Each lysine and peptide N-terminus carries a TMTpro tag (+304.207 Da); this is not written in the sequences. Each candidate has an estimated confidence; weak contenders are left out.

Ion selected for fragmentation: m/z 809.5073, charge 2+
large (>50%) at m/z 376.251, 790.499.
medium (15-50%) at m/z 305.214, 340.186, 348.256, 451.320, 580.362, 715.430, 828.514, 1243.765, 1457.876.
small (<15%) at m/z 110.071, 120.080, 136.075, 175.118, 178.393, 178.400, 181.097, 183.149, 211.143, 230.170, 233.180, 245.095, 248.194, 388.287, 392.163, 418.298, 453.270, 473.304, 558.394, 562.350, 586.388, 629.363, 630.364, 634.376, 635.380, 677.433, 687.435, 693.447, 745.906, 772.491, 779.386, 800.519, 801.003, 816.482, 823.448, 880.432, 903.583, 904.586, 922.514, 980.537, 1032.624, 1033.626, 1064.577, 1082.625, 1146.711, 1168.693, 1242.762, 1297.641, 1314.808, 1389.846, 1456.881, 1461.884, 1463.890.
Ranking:
1. APIEIPLEK (confidence 99%)
PTMs: only the fixed ones
Molecular formula: C63[13C]14H130N12[15N]4O20
Precursor error: +0.1 ppm
Explained intensity: 66%
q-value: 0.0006
Protein's organism: Saccharomyces cerevisiae
Stretches of unproven order: none
Fragment assignments: 451.32 [y(1)], 580.36 [y(2)], 693.45 [y(3)], 790.50 [y(4)], 903.58 [y(5)], 1032.62 [y(6)], 1242.76 [y(8)], 376.25 [b(1)], 473.30 [b(2)], 586.39 [b(3)], 715.43 [b(4)], 828.51 [b(5)], 562.35 [y(2)-H2O], 772.49 [y(4)-H2O], 348.26 [a(1)], 558.39 [a(3)], 687.44 [a(4)], 800.52 [a(5)], 183.15 [int. PI-CO], 211.14 [int. PI], 340.19 [int. PIE], 453.27 [int. PIEI], 305.21 [whole tag]

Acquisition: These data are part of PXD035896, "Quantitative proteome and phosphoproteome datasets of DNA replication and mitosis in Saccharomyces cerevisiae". Sampled organism(s): Saccharomyces cerevisiae. The sample: strain: W303; material: cells; genotype: wild type; medium: YEPD (yeast extract, peptone, glucose); method: TMT isobaric labelling. Digestion enzyme: trypsin. Precursors were fragmented using HCD.